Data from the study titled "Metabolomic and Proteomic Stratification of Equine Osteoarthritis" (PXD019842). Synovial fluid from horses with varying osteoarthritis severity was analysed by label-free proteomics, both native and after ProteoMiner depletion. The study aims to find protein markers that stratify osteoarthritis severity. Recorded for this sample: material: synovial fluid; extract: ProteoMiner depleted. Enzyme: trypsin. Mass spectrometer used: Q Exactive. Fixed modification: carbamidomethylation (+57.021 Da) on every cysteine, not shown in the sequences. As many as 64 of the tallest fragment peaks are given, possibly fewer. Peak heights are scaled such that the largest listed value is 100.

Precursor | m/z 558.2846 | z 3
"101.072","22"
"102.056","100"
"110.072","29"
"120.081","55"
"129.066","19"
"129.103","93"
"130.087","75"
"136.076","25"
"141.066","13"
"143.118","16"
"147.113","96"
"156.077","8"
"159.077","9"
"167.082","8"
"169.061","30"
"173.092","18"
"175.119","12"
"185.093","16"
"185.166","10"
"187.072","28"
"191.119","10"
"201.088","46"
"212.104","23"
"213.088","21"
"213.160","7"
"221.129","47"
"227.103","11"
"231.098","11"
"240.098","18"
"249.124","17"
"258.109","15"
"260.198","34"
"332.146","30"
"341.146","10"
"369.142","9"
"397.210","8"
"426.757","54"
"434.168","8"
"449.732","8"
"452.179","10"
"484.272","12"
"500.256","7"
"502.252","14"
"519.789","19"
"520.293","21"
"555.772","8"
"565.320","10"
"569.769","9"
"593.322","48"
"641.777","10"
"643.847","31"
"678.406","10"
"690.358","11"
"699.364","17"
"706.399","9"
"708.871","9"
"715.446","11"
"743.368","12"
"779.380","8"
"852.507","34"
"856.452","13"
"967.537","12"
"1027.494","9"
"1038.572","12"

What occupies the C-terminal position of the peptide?
Lysine (K)

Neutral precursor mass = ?
Using (m/z − 1.00728) × 3, the mass is 1671.832 Da.

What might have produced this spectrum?
EGAETFADHREGILK [99%]

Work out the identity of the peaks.
101.07: GA-CO internal
102.06: a1
110.07: imm H
120.08: imm F
129.07: GA internal
129.10: y1-H2O
130.09: y1-NH3
147.11: y1
159.08: a2
169.06: b2-H2O
173.09: AE-CO internal
187.07: b2
201.09: AE internal
213.09: ET-H2O internal
221.13: TF-CO internal
231.10: ET internal
240.10: b3-H2O
249.12: TF internal
258.11: b3
260.20: y2
369.14: b4-H2O
426.76: y7^2
484.27: y8^2
519.79: y9^2
520.29: y9^2 13C
593.32: y10^2
641.78: b12-H2O^2
643.85: y11^2
699.36: y12-H2O^2
715.45: y6
852.51: y7
967.54: y8
1038.57: y9